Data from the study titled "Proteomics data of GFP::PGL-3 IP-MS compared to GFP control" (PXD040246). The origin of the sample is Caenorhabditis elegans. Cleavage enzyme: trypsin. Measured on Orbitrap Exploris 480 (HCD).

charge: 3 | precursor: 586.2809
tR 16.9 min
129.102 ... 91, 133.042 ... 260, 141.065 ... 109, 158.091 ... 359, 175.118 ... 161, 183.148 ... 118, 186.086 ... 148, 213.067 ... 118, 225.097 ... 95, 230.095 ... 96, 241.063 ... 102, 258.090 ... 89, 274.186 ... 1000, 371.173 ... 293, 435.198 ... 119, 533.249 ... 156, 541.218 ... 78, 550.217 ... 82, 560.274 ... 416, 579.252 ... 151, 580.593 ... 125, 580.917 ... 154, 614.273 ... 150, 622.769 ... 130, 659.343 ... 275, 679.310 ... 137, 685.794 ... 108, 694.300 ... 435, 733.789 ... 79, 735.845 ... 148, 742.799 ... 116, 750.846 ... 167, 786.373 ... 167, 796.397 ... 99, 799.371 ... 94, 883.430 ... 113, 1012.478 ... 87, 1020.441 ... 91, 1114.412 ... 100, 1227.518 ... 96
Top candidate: NATIISHQDNVEC(+57.02)QK [secure, 99%]
Chemical formula: C71H117N23O27S; Monoisotopic mass: 1755.8210 Da; Share of listed intensity explained: 27%; Backbone bonds with an ion: 7 of 14; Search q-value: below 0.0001; Protein: Phorbol-ester/DAG-type domain-containing protein (nse-1, P91501); Position in protein: 273-287; Organism: Caenorhabditis elegans
Fragment ions: 435.198 y3, 1020.441 y8, 579.252 y9++, 622.769 y10++, 679.310 y11++, 735.845 y12++, 786.373 y13++, 186.086 b2, 129.102 y1-H2O, 1227.518 y10-NH3, 158.091 a2, 133.042 imm C(cam)